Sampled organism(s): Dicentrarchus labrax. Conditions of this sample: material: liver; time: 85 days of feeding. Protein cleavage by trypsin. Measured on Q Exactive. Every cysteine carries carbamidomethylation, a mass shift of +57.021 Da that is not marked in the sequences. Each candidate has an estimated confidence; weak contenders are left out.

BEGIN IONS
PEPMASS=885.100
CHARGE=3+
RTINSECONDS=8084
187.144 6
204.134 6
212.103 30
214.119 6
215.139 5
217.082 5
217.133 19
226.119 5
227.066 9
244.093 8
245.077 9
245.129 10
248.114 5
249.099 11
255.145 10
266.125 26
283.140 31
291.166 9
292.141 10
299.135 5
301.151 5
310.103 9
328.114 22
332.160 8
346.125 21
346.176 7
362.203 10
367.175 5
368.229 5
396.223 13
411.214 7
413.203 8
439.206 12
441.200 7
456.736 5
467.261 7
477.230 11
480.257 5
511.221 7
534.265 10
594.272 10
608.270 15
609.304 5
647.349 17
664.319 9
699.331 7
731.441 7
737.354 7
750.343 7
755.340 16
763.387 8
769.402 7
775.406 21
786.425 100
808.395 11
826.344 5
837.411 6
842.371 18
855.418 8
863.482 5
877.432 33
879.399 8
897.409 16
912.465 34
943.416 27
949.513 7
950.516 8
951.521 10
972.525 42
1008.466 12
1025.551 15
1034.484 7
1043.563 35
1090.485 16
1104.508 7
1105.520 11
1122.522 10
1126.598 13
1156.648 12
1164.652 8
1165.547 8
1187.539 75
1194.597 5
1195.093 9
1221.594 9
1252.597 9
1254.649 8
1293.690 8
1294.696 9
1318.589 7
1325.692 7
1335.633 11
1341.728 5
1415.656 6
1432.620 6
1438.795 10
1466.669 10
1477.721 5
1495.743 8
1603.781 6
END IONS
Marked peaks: 248.114 -> b2-18, 249.099 -> b2-17, 266.125 -> b2, 283.140 -> int. AQT-18, 301.151 -> int. AQT, 332.160 -> y3-17, 367.175 -> b3, 456.736 -> y8^2, 480.257 -> b4, 534.265 -> y5, 609.304 -> b5, 647.349 -> y6, 737.354 -> b6, 775.406 -> y7, 808.395 -> b7, 912.465 -> y8, 1025.551 -> y9, 1126.598 -> y10, 1165.547 -> b10, 1194.597 -> y21^2, 1195.093 -> y21^2 13C, 1254.649 -> y11, 1325.692 -> y12, 1603.781 -> y14
Matches:
1) HQTLEQALEDYAQTIHQLANSSR (prob. 99%)
PTMs: none
Share of listed intensity explained: 22%
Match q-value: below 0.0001
From protein: Spectrin beta chain (sptbn2, A0A8C4DBY1)
Location: 1671-1693
Residues whose order the peaks leave open: H1-Q2, L8-E9, A19-R23
Probable co-eluting peptide: SVPAYFAETLYYAM[Oxidation]K, 2+, precursor 885.43. Ions: 1034.484 -> y8, 1105.520 -> y9, 1252.597 -> y10, 1415.656 -> y11